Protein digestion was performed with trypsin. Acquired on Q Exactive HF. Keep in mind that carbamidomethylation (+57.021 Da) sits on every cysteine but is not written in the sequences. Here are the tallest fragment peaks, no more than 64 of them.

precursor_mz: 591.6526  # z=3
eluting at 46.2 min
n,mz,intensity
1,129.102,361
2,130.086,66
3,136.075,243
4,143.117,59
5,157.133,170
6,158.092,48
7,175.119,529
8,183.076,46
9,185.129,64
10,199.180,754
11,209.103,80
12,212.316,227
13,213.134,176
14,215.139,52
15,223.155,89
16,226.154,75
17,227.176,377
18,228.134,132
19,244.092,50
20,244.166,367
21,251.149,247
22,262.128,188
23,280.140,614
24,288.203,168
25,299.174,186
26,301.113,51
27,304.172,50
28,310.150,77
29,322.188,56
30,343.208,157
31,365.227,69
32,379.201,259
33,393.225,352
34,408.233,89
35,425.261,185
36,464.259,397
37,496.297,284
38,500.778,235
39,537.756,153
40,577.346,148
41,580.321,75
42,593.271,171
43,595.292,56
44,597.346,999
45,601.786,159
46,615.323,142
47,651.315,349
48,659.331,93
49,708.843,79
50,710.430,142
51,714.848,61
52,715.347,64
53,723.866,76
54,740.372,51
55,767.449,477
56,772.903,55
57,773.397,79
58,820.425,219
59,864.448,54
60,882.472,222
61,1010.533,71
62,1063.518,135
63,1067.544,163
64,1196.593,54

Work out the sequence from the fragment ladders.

The precursor appears at m/z 591.6526 with charge 3+; its neutral mass is 1771.936 Da.

The y-ion series, read from the C-terminus, with a start of 19.018 (water plus a proton):
y1 175.119: +156.101 = R
y2 288.203: +113.084 = L/I
y3 425.261: +137.058 = H
y4 496.297: +71.036 = A
y5 597.346: +101.049 = T
y6 710.430: +113.084 = L/I
y7 767.449: +57.019 = G
y8 882.472: +115.023 = D
y? 1010.533: +128.061 = possibly Q, or A + G
y? 1067.544: +57.011 = G
y? 1196.593: +129.049 = E
Step from the last y ion to MH+: 576.35 = a stretch that the mass alone does not identify

b series, reading in from the N-terminus, initial value a proton (1.007):
b? 280.140: +279.133 = a stretch that the mass alone does not identify
b? 393.225: +113.085 = L/I
b? 464.259: +71.034 = A
b? 577.346: +113.087 = L/I
b? 820.425: +243.079 = possibly D + Q, or E + N
b? 1063.518: +243.093 = possibly D + Q, or E + N, or G + W

Joining the ladders at b 820.425 and y 1010.533: 57.01 = G
Joining the ladders at b 820.425 and y 882.472: 71.05 = A

That gives (279.133 Da)LALEGGADGLTAHLR; these steps do not settle the rest. L = Leu or Ile.

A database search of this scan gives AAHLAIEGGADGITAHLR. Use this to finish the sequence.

AAH weighs 279.133, for the gap of 279.133.
Whole peptide: calculated 1771.933 Da, measured 1771.936.

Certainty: 99%
Assignments: 597.346 is y5+; 280.140 is b3+; 175.119 is y1+; 767.449 is y7+; 464.259 is b5+; 393.225 is b4+; 496.297 is y4+; 251.149 is int(HL); 882.472 is y8+; 820.425 is b9+; 262.128 is b3-H2O+; 299.174 is y5++; 425.261 is y3+; 213.134 is y3++; 157.133 is int(LA-CO); 288.203 is y2+; 1067.544 is y11+; 577.346 is b6+; 710.430 is y6+; 1063.518 is b12+; 408.233 is y3-NH3+; 223.155 is int(HL-CO); 209.103 is int(AH); 310.150 is int(TAH); 580.321 is y5-NH3+; 1010.533 is y10+; 365.227 is a4+; 185.129 is int(LA); 322.188 is int(AHL); 1196.593 is y12+; 215.139 is int(IT); 301.113 is int(GGAD); 244.092 is int(EGG); 158.092 is y1-NH3+